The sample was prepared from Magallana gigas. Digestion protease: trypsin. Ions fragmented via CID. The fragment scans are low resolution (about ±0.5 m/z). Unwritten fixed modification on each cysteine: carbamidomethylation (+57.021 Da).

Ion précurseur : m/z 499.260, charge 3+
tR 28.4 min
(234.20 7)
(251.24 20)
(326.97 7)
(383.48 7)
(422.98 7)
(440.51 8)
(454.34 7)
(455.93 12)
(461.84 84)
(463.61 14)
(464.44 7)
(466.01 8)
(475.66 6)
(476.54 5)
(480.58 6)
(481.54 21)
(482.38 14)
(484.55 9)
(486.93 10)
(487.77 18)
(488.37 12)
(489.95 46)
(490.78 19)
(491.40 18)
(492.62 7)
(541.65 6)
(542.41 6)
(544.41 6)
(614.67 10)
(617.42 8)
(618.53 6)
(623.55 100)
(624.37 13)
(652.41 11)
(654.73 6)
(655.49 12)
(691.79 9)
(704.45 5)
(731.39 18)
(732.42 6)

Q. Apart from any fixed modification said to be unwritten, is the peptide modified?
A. No reportable modification.

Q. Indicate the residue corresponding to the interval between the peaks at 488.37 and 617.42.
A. gap=129.05; residue=glutamate (E); residue mass=129.04

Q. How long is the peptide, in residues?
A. 12 amino acid residues.

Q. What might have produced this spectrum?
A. IHYTHINEINNK
Confidence in the match: almost certain
Lower-ranked matches: nothing close

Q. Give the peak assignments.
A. 623.55 = y_10(2+), 461.84 = y_11(3+), 251.24 = b_2, 491.40 = y_8(2+), 731.39 = y_6, 488.37 = y_4, 652.41 = b_5, 691.79 = y_11(2+), 440.51 = b_7(2+), 617.42 = y_5, 422.98 = y_7(2+), 383.48 = b_6(2+), 732.42 = y_6 iso1

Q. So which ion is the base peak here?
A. m/z 623.55: y_10(2+), the last 10 residues (YTHINEINNK), charge 2+.

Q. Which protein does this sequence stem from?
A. Large ribosomal subunit protein mL49 (A0A8W8I7Y4), residues 147 to 158; number of other genes with the same peptide: 1.